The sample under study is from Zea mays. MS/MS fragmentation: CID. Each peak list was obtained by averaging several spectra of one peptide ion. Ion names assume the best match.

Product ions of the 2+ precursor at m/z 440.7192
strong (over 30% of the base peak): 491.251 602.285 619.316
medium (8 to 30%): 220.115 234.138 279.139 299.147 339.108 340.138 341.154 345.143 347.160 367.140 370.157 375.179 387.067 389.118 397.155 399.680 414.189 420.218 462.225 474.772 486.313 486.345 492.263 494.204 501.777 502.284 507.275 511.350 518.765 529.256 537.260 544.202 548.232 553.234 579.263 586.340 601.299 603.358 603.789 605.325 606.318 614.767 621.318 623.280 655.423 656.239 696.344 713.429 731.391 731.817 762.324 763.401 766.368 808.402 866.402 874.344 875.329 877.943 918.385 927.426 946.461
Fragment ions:
y2 +SK	234.138
y3 +W	420.218
y4 +A	491.251
y5 +Q	619.316
y6 +F	766.368
y5-H2O	601.299
y5-NH3	602.285
y6-NH3(2+)	375.179
AWS internal	345.143
FQA internal	347.160
Peptide: GGFQAWSK [firm, 99%]
Formula: C41H57N11O11
Cleavages seen: 5 of 7